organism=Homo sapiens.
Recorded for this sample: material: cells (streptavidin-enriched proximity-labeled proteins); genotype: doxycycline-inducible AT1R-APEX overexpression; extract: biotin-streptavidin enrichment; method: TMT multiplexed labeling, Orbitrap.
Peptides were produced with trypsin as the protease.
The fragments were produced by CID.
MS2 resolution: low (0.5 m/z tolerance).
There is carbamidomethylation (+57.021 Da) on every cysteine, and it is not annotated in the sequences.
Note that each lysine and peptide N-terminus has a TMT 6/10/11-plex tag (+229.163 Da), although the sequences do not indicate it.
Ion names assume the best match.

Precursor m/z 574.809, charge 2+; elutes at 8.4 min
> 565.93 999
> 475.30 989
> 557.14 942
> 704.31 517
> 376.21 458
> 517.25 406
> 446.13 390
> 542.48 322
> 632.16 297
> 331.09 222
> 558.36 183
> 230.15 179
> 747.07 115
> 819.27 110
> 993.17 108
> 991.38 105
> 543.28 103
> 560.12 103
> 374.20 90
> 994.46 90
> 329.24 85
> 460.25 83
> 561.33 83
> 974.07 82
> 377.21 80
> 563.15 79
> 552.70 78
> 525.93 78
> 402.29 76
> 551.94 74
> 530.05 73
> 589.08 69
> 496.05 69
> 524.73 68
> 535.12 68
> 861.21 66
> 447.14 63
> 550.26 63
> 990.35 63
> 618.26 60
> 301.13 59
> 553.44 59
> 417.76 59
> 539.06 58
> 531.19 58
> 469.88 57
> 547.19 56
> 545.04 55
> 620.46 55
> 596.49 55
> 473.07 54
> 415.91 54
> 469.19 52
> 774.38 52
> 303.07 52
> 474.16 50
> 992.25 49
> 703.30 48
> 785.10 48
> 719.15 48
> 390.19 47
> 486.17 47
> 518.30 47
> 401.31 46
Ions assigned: 632.16 = y5; 301.13 = b1 +A; 517.25 = b3 +TD; 618.26 = b4 +T; 861.21 = b6 +EN; 974.07 = b7 +I; 719.15 = a5; 374.20 = y6^2 or a2; 747.07 = y6 or b5; 565.93 = p-H2O^2; 518.30 = b3 M+1
Best match: ATDTENIR (98%)
Molecular formula: C44[13C]4H82N13[15N]O18
Calculated mass: 1147.6036 Da
Matched intensity: 24%
Bonds covered: 5 of 7
Measured neutral mass: 1147.603 Da
Order not shown by the fragments: T2-D3, E5-N6